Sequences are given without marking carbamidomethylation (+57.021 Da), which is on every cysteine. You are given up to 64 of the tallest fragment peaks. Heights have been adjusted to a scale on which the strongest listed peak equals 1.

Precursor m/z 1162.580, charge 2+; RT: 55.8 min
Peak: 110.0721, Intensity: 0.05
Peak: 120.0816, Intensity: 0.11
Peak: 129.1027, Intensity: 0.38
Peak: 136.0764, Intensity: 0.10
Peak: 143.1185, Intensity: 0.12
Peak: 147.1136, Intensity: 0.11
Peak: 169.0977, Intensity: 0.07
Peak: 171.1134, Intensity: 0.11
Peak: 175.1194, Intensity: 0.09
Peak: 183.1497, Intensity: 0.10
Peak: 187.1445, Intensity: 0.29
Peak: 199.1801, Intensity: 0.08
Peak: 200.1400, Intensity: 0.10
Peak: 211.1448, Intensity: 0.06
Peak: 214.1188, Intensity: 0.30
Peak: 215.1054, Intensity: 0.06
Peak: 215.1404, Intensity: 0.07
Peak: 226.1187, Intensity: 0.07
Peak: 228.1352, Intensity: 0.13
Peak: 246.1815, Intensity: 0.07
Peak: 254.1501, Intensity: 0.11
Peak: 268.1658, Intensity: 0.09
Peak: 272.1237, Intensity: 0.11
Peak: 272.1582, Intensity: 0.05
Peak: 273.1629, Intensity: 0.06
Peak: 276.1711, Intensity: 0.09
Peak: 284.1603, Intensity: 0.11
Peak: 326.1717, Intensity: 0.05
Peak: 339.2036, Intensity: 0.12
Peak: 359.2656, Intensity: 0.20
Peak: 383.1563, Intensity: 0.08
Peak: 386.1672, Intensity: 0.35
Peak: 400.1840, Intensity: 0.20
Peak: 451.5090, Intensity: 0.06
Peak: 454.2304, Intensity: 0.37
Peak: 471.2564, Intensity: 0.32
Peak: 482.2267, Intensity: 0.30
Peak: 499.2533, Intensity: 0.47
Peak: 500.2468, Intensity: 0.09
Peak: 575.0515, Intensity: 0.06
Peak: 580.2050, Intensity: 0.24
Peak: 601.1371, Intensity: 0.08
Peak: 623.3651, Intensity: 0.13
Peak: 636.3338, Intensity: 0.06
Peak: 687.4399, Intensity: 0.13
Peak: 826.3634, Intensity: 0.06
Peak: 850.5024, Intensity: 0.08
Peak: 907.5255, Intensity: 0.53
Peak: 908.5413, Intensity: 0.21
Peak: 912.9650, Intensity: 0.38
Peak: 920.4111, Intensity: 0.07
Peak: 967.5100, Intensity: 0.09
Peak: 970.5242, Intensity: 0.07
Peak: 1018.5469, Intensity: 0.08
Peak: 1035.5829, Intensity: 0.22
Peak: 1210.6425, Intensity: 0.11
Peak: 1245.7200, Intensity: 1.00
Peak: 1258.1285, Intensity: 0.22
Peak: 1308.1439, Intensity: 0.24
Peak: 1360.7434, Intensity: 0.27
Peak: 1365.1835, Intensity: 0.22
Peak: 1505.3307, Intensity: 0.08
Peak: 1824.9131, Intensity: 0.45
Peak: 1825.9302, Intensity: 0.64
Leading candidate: DVN(+0.98)LPCTYDPLQGYTQVLVK
Confidence: 95%
Modifications: deamidation on N3 | Chemical formula: C104H162N24O34S | Calculated monoisotopic mass: 2323.1406 Da | Matched intensity: 34% | Protein: V-set and immunoglobulin domain-containing protein 4 (VSIG4, Q9Y279) | Species: Homo sapiens | Residues the ladder does not order: D1-V2, N3-Y8, P10-L11, T15-V17
Fragment assignments:
ion	m/z
y11	1245.7200
y8	907.5255
y1-H2O	129.1027
int(DPLQ)	454.2304
y12	1360.7434
y9	1035.5829
y3	359.2656
y6	687.4399
y11++	623.3651
int(PLQ)	339.2036
y1	147.1136
immonium Y	136.0764
y7	850.5024
y2	246.1815
b2	215.1054
int(N(+0.98)LP)	326.1717

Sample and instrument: Origin (species): Homo sapiens. The experiment used HCD for fragmentation.